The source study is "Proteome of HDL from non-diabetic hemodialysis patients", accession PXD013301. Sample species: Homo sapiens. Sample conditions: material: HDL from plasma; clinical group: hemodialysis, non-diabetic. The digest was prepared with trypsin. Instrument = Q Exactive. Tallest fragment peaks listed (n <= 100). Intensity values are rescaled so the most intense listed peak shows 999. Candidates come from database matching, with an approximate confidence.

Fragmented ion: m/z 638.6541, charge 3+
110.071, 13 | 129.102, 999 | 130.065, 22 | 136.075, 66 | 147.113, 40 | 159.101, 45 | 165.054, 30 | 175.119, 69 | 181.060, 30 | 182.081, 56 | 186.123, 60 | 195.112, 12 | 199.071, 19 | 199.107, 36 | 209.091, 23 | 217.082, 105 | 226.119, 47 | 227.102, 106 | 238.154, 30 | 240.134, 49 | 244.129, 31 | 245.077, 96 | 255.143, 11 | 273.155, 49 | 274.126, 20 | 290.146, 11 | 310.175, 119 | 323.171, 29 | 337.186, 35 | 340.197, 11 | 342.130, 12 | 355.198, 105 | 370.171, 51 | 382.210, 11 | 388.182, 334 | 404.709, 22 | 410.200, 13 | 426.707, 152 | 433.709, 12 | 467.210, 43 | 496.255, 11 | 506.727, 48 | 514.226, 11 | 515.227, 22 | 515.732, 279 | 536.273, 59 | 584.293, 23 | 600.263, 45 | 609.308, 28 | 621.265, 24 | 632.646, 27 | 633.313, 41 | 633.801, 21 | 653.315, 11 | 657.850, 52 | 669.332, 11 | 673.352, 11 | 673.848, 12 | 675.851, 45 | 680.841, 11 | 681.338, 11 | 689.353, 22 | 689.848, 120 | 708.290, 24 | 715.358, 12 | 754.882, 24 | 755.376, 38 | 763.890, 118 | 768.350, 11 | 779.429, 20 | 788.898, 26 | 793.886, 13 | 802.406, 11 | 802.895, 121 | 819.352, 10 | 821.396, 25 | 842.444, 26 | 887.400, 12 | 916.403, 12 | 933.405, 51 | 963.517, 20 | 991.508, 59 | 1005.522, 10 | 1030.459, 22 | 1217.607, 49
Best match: SGKDPN(+0.98)HFRPAGLPEKY, probability 98%
PTMs: deamidation on N6
Calculated mass: 1912.9432 Da
Matched intensity: 34%
Backbone bonds with an ion: 7 of 16
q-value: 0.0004
Assigned peaks:
110.071,imm(H)
136.075,imm(Y)
182.081,y1
226.119,int. PAG
255.143,b3-H2O
273.155,b3
310.175,y2
337.186,int. PEK-H2O
355.198,int. PEK
370.171,b4-H2O
388.182,b4
536.273,y4
600.263,b6
632.646,parent-H2O^3
653.315,int. PN(+0.98)HFR
657.850,y11^2
680.841,b13-H2O^2
681.338,b13-NH3^2
689.353,y6-NH3
689.848,b13^2
715.358,y12^2
754.882,y13-H2O^2
755.376,y13-NH3^2
763.890,y13^2
793.886,b15-H2O^2
802.895,b15^2
821.396,y14^2